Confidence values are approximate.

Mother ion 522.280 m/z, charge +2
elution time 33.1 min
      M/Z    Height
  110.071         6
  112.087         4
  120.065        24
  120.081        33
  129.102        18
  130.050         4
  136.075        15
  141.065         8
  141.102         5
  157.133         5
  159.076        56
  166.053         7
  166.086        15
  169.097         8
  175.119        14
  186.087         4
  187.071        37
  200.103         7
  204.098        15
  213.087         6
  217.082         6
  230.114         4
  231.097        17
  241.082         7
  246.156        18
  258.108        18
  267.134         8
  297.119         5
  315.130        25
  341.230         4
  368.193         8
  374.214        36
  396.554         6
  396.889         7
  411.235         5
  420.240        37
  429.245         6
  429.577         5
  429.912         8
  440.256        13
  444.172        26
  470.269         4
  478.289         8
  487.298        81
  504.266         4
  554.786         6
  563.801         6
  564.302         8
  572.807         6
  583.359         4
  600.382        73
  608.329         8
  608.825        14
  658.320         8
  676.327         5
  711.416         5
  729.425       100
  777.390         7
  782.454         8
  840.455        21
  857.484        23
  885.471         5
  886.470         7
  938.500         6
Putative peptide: DAQEILQAR (very strong, 99%)
PTMs: none
Chemical formula: C43H74N14O16
Calculated monoisotopic mass: 1042.5407 Da
Intensity explained: 62%
Protein: Protein transport protein Sec23B (SEC23B, Q15437)
Position in protein: 693-701
Protein's organism: Homo sapiens
Observed mass: 1042.545 Da
Stretches of unproven order: D1-A2
Peaks accounted for: 175.119 is y1; 246.156 is y2; 374.214 is y3; 487.298 is y4; 600.382 is y5; 729.425 is y6; 857.484 is y7; 429.245 is y7++; 187.071 is b2; 315.130 is b3; 444.172 is b4; 470.269 is y4-NH3; 583.359 is y5-NH3; 711.416 is y6-H2O; 840.455 is y7-NH3; 420.240 is y7-H2O++; 297.119 is b3-H2O; 159.076 is a2; 200.103 is int AQ; 230.114 is int QE-CO; 258.108 is int QE; 112.087 is immonium R-NH3

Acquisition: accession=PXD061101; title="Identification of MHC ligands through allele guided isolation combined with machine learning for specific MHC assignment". The sample under study is from Homo sapiens. Sample details: strain: LP-1; material: cell line MHC class I immunopeptides; extract: 50% acetonitrile C18 elution. Data were acquired on peptides that had not been treated with a protease. The mass spectrometer used was Q Exactive, with HCD as the fragmentation method.